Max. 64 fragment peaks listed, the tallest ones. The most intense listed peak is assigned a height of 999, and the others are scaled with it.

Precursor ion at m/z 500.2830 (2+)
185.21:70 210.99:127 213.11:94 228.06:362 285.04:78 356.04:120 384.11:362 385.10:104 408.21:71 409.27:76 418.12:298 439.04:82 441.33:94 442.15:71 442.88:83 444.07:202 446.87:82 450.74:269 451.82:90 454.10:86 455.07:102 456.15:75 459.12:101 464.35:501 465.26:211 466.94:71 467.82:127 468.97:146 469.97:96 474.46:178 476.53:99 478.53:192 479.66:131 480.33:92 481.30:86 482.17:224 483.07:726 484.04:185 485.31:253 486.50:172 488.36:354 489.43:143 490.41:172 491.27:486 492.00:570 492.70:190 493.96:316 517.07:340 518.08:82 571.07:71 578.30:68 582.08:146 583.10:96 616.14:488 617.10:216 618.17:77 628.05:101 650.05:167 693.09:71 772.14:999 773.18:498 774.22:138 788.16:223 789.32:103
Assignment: VQGVVVGADR [very high]
Modified residues: none
Molecular formula: C42H74N14O14
Calculated mass: 998.5509 Da
Precursor error: +0.6 ppm
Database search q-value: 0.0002
Observed mass: 998.551 Da
Residues the ladder does not order: G7-R10
Fragment ions: 418.12 = y4, 517.07 = y5, 616.14 = y6, 772.14 = y8, 450.74 = y9²⁺, 228.06 = b2, 285.04 = b3, 384.11 = b4, 483.07 = b5, 582.08 = b6, 210.99 = b2-NH3, 693.09 = b8-NH3, 356.04 = a4, 491.27 = p-H2O²⁺, 492.00 = p-NH3²⁺, 385.10 = b4+i, 484.04 = b5+i, 518.08 = y5+i, 617.10 = y6+i, 773.18 = y8+i

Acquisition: Proteolysis: trypsin. Acquired with CID fragmentation. Fragments were measured at unit resolution, so match them within 0.5 m/z.